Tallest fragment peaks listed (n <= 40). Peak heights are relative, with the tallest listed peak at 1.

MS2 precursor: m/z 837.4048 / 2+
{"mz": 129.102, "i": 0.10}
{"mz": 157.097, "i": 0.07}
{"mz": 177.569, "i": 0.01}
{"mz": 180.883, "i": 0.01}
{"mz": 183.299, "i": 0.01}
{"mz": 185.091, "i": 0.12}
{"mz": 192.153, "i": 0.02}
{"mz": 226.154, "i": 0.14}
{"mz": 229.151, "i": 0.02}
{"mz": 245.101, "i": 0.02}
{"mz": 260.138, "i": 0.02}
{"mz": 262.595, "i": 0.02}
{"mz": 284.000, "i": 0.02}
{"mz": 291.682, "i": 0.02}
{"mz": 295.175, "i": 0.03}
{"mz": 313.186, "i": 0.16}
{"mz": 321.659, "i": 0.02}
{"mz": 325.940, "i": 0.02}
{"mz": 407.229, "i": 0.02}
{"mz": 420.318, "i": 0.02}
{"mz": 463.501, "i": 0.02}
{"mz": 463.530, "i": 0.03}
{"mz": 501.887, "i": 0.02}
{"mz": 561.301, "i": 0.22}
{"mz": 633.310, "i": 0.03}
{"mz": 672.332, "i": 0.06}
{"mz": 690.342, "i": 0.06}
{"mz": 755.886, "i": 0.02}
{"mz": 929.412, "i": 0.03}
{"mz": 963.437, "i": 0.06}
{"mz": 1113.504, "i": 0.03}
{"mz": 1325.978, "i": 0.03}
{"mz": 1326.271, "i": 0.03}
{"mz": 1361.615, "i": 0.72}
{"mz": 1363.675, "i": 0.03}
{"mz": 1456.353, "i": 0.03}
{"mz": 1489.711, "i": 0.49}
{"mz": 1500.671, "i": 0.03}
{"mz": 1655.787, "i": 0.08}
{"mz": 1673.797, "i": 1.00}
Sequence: SPKPETAGTDEPGPYK
Probability correct: 0.90
Runners-up: nothing close
Mods: none
Monoisotopic mass: 1672.7944 Da
Bond coverage: 6 of 15
Observed mass: 1672.795 Da
Identified fragments: p = 1673.797; y13 = 1361.615; y14 = 1489.711; y5 = 561.301; b3 = 313.186; internal PK = 226.154; b2 = 185.091; y1-H2O = 129.102; a2 = 157.097; y6-H2O = 672.332; y9 = 963.437; y6 = 690.342; b3-H2O = 295.175; b11 = 1113.504; y3 = 407.229

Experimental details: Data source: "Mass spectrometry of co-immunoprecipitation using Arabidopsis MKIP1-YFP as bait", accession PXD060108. This one is from Arabidopsis thaliana. Recorded for this sample: strain: Col-0; extract: anti-YFP co-immunoprecipitate. Digestion was done with trypsin. The data come from Q Exactive. Multiply charged fragments may be listed at their singly charged m/z, since the data were charge-deconvoluted.